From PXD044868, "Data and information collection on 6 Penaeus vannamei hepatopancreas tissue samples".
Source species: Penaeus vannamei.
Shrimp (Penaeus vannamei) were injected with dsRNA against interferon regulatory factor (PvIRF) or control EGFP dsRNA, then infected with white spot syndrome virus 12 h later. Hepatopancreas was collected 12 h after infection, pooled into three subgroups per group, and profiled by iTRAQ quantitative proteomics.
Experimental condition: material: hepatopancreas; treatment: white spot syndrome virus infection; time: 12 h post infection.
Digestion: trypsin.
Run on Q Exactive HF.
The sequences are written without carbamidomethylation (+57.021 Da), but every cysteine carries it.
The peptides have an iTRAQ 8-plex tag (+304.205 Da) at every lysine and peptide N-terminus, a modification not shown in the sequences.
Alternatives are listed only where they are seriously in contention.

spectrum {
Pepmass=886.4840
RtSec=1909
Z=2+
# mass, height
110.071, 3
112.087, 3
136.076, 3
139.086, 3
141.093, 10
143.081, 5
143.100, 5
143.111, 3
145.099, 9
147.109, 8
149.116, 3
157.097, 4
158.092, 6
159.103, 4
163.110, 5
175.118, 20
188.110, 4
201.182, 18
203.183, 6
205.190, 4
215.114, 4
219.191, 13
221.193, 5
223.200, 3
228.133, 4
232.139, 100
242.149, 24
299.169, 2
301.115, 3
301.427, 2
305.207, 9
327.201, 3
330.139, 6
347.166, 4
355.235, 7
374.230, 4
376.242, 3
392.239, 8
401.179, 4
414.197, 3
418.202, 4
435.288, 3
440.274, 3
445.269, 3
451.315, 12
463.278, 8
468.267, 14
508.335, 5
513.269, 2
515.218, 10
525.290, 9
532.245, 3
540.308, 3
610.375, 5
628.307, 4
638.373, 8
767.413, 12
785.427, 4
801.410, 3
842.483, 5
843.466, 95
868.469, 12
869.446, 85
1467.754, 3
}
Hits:
* SAPLCASCIGK - good, 90%
PTMs: only the fixed ones
Molecular formula: C61[13C]14H130N20[15N]2O22S2
Precursor mass error: -2.7 ppm
Explained intensity: 6%
Bond coverage: 4 of 10
Residues the ladder does not order: P3-I9
Interpreted peaks: y1 451.315, b1 392.239, b2 463.278, y2 508.335, b2-H2O 445.269, a2 435.288